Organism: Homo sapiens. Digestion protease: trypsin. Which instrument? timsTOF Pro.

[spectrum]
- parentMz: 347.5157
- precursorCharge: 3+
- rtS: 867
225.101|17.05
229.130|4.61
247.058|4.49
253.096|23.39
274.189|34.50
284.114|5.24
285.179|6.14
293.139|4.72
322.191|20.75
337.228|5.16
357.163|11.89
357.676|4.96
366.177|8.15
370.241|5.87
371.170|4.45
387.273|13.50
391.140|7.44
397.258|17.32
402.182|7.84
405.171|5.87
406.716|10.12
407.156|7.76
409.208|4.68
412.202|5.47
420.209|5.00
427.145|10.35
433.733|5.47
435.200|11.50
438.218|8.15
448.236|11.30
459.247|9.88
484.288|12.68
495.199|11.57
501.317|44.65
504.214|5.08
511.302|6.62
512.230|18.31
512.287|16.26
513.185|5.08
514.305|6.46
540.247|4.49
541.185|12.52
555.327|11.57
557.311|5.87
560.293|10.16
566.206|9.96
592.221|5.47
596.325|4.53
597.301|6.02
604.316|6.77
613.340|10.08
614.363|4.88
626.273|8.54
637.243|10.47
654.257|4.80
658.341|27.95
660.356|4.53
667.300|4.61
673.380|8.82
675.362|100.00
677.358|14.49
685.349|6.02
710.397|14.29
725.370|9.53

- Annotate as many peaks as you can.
  y2 (274.189) | y3 (387.273) | y4 (501.317) | y5 (675.362) | y6++ (406.716) | b3 (366.177) | b5 (654.257) | y3-NH3 (370.241) | y4-NH3 (484.288) | y5-NH3 (658.341) | b5-NH3 (637.243) | a5 (626.273) | int C(pam)NI (402.182) | int DHC(pam)N (541.185)

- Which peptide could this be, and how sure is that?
  LDHC(pam)NIVR
Confidence: 99%

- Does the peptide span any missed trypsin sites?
  None were missed.